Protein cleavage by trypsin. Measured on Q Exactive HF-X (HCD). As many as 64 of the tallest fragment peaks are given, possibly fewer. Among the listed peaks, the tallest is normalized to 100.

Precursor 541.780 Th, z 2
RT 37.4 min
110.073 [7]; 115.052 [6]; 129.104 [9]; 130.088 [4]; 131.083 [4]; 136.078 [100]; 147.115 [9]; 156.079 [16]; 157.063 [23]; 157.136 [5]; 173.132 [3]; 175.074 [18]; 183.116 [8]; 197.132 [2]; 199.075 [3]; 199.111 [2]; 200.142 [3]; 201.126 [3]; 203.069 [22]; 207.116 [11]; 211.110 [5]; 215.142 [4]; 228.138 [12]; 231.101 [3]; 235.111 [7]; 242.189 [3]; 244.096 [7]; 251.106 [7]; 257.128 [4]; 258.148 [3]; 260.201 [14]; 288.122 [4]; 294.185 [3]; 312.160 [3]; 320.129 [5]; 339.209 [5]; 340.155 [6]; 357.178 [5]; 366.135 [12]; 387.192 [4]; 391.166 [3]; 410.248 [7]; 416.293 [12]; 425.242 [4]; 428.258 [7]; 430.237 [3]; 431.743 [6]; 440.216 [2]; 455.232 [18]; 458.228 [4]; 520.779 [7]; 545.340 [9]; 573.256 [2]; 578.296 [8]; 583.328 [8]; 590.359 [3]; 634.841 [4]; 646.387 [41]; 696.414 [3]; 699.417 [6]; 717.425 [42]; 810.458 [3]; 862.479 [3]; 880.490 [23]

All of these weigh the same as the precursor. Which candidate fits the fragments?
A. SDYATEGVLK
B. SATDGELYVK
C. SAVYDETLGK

Choose A, SDYATEGVLK. Matched fragment ions of the b and y series: 9 for A, 1 for B and 2 for C.

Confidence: 0.99
Fragment matches: 147.115 -> y1 +K | 260.201 -> y2 +L | 416.293 -> y4 +GV | 545.340 -> y5 +E | 646.387 -> y6 +T | 717.425 -> y7 +A | 880.490 -> y8 +Y | 203.069 -> b2 +SD | 366.135 -> b3 +Y | 129.104 -> y1-H2O | 130.088 -> y1-NH3 | 242.189 -> y2-H2O | 699.417 -> y7-H2O | 862.479 -> y8-H2O | 431.743 -> y8-H2O^2+ | 175.074 -> a2 | 207.116 -> internal-YA-CO | 231.101 -> internal-TE | 235.111 -> internal-YA | 288.122 -> internal-TEG | 387.192 -> internal-TEGV | 136.078 -> Y immonium